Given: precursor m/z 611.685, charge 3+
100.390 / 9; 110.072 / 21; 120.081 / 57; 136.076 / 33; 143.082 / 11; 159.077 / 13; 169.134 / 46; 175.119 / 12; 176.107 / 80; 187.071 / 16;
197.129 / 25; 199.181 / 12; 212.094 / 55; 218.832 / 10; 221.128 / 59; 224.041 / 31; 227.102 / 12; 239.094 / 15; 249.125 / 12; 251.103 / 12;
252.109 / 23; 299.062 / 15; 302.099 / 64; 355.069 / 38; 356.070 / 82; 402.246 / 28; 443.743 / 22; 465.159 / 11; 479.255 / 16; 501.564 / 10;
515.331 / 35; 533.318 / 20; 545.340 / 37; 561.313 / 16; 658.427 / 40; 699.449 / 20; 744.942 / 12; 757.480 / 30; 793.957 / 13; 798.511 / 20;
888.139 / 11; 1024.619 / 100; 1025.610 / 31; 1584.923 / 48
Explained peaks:
ion	m/z
y1	175.119
y4	402.246
y5	515.331
y7	699.449
y8	798.511
y10	1024.619
y15	1584.923
b2	249.125
a2	221.128
int. PVINH	561.313
H immonium	110.072
F immonium	120.081
ID: FTPVINHPEVAILGIGR (confidence 0.90)
Modified residues: none
Calculated monoisotopic mass: 1832.0309 Da
Bond coverage: 7 of 16
From protein: Dihydrolipoyllysine-residue acetyltransferase component of pyruvate dehydrogenase complex (pdhC, P21883)
Residues: 371-387
Organism: Bacillus subtilis
Measured neutral mass: 1832.033 Da
Specificity: one end was not made by the enzyme
Residues the ladder does not order: F1-T2, P3-H7, P8-E9, A11-I12, G14-G16

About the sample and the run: Organism of origin: Bacillus subtilis subsp. subtilis str. 168. Experimental condition: strain: 168. Protein digestion was performed with trypsin. The instrument used was Q Exactive.